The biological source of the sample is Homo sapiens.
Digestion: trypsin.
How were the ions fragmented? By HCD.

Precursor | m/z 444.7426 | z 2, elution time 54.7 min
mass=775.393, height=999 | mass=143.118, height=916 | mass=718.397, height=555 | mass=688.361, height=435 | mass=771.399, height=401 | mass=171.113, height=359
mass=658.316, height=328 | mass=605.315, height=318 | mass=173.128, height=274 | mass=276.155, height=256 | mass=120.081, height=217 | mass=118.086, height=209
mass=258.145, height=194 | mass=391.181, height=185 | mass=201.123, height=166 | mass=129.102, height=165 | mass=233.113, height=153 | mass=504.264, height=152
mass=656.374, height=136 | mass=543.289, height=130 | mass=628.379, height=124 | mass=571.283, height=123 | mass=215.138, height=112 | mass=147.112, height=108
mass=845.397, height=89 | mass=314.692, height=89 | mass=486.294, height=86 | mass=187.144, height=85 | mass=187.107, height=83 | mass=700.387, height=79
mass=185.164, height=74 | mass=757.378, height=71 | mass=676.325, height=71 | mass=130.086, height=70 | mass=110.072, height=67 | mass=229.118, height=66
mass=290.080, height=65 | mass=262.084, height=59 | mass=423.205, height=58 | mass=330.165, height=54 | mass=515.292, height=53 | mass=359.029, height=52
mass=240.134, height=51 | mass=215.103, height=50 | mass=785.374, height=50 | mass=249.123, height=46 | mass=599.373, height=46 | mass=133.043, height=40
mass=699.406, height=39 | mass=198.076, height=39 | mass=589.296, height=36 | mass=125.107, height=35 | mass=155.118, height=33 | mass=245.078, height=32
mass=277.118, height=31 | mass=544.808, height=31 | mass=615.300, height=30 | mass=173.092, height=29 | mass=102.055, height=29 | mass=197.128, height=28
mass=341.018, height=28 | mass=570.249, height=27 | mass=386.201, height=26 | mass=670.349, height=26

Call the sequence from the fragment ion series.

A precursor at m/z 444.7426 with charge 2+ means a neutral mass of 887.471 Da.

The y ladder begins at 19.018 (water plus a proton) and is read from the C-terminus:
y1 118.086: +99.068 = V
y2 233.113: +115.027 = D
y? 688.361: +455.248 = a gap, not read here
y? 775.393: +87.032 = S
Mass difference, last y ion to MH+: 113.08 = L/I

Stepping through the b ions from the N-terminus, beginning from a proton (1.007):
b2 201.123: +200.116 = a gap, perhaps L/I + S, or T + V
b3 258.145: +57.022 = G
b5 543.289: +285.144 = a gap, perhaps E + R, or V + W
b6 656.374: +113.085 = L/I
b7 771.399: +115.025 = D
From: last b ion; to: whole peptide (MH+ - H2O); difference: 99.07 = V

Combined: LSG<285.144>LDV. These steps give only the mass of each gap. L = Leu or Ile.

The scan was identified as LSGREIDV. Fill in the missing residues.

RE accounts for the 285.144 gap (calc. 285.144).
Calculated mass 887.471 Da; observed 887.471 Da.

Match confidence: 98%
Peak labels:
- imm. E, 102.055
- y1, 118.086
- a2, 173.128
- b2, 201.123
- y2-H2O, 215.103
- y2, 233.113
- b3-H2O, 240.134
- b3, 258.145
- b7^2+, 386.201
- a5, 515.292
- b5, 543.289
- a6, 628.379
- b6, 656.374
- y6-H2O, 670.349
- y6, 688.361
- y7-H2O, 757.378
- b7, 771.399
- y7, 775.393